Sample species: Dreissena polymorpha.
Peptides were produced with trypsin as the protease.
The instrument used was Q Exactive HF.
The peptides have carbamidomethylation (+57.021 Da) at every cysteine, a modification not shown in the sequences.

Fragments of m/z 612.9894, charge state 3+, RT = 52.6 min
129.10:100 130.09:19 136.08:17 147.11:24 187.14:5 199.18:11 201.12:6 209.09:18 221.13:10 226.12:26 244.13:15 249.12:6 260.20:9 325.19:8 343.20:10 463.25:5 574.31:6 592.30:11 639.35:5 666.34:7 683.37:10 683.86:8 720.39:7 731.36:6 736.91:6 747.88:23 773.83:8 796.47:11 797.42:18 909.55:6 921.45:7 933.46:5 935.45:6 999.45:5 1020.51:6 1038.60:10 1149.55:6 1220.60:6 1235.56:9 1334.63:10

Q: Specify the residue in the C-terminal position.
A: The residue is lysine (K).

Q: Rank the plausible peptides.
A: DKVEYLRPFDEANIK
ID confidence: 0.99

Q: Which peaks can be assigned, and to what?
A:
m/z 147.11: y1
m/z 260.20: y2
m/z 574.31: y5
m/z 933.46: y8
m/z 683.37: y11 2+
m/z 747.88: y12 2+
m/z 797.42: y13 2+
m/z 244.13: b2
m/z 343.20: b3
m/z 129.10: y1-H2O
m/z 130.09: y1-NH3
m/z 226.12: b2-H2O
m/z 325.19: b3-H2O
m/z 731.36: b6-NH3
m/z 136.08: imm. Y

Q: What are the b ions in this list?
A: b2 and b3.

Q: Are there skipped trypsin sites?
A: No cut occurred after K2, so the count is 1.

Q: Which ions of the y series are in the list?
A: y1, y2, y5, y8, y11, y12 and y13.